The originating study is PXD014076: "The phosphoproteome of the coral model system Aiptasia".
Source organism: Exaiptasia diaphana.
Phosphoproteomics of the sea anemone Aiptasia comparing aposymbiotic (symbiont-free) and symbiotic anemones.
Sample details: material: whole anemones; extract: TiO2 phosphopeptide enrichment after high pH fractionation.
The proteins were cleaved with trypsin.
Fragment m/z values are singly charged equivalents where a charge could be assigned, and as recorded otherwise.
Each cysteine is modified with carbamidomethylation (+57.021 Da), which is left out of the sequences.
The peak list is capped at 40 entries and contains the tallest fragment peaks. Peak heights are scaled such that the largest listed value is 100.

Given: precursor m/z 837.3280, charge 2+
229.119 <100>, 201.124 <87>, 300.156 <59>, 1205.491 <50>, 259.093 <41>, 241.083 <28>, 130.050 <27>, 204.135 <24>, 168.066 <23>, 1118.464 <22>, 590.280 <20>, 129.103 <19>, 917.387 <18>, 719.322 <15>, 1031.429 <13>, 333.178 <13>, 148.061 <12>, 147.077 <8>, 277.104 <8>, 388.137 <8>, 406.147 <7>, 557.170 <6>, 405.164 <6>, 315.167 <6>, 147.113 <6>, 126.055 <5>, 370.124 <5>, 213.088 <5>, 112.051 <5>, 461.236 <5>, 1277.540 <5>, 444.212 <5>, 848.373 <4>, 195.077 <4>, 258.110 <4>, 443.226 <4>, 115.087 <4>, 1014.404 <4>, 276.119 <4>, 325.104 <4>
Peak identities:
229.12 → b2+
201.12 → a2+
300.16 → b3+
1205.49 → y11-H3PO4+
259.09 → int EE
241.08 → int EE-H2O
204.14 → y2+
1118.46 → y10-H3PO4+
590.28 → y5+
129.10 → y1-H2O+
917.39 → y8-H3PO4+
719.32 → y6+
1031.43 → y9-H3PO4+
333.18 → y3+
388.14 → int EEE
315.17 → y3-H2O+
147.11 → y1+
370.12 → int EEE-H2O
461.24 → y4+
444.21 → y4-NH3+
848.37 → y7+
258.11 → int EQ
443.23 → y4-H2O+
Interpretation: DLAASSNS[+79.9663]EEEQEGK (high, 95%)
Theoretical neutral mass: 1672.6465 Da; Precursor error: -3.0 ppm; Share of listed intensity explained: 80%; Protein: La-related protein 6 (A0A913XIS2); Location: 38-52; Protein's organism: Exaiptasia diaphana; Neutral mass: 1672.641 Da